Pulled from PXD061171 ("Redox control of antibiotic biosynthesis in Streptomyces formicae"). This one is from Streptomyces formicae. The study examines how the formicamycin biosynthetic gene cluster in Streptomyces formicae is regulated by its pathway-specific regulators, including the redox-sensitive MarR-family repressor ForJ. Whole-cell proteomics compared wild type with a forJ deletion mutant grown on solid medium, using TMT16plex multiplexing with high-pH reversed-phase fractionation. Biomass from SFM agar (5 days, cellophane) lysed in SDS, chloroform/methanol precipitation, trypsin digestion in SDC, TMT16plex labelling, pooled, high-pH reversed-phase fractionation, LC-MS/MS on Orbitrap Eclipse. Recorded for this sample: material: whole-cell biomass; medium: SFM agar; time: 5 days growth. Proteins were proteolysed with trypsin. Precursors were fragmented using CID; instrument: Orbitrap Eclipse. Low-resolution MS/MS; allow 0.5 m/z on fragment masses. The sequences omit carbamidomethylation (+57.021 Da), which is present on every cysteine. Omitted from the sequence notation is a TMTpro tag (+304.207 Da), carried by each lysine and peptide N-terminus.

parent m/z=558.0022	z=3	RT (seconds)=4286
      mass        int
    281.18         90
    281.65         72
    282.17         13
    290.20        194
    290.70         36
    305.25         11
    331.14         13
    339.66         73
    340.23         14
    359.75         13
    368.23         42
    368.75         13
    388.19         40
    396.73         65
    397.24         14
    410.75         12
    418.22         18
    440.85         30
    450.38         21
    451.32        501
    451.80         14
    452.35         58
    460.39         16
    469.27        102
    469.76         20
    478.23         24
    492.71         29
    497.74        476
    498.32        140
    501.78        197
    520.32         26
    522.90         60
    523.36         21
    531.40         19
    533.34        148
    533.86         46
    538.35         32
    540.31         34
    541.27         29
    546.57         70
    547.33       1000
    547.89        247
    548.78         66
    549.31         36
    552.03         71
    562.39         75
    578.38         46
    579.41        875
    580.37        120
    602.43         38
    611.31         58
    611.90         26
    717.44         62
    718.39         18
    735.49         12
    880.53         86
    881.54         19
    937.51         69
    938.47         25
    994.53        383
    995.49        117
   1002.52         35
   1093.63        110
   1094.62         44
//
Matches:
#1 LIADYGGVQK (99%)
Elemental formula: C64[13C]14H128N14[15N]4O21 | Calculated mass: 1670.9853 Da | Precursor error: -0.3 ppm
Explained peaks:
y2^2+	290.20
y4^2+	368.23
y5^2+	396.73
b5^2+	440.85
y1	451.32
b6^2+	469.27
y6^2+	478.23
b7^2+	497.74
b2	531.40
b8-H2O^2+	538.35
b8^2+	547.33
y2	579.41
y2 13C	580.37
b3	602.43
b9^2+	611.31
y4	735.49
b5	880.53
b5 13C	881.54
b6	937.51
b6 13C	938.47
b7	994.53
b7 13C	995.49
b8	1093.63
b8 13C	1094.62